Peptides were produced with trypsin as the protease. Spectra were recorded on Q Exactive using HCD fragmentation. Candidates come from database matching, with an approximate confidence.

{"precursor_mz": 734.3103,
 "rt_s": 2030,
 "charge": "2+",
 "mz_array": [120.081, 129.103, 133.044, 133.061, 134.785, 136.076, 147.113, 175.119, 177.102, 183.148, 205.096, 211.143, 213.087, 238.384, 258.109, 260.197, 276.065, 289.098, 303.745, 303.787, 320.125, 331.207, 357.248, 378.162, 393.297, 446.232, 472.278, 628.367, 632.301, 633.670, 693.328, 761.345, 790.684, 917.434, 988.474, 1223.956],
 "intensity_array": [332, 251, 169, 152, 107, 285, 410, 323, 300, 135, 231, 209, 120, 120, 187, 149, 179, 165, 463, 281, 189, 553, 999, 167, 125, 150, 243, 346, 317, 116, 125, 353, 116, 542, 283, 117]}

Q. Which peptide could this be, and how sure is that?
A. GFDC[Carbamidomethyl]AGVEGEDVGR
Confidence in the match: 99%

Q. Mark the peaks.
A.
331.207 y(3)
917.434 y(9)
761.345 y(7)
120.081 imm F
175.119 y(1)
632.301 y(6)
177.102 a(2)
988.474 y(10)
205.096 b(2)
320.125 b(3)
133.044 imm C(cam)
289.098 internal C[Carbamidomethyl]AG
446.232 y(4)

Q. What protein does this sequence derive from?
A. Phosphotransferase (Hex-C, Q9GTU5), residues 156 to 169.

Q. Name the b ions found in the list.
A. b2 and b3.

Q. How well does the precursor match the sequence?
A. Computed m/z 734.3121, giving -2.4 ppm error.

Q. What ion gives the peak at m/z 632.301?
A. The peak at m/z 632.301 is assigned to y(6), which represents the last 6 residues (GEDVGR), charge 1+.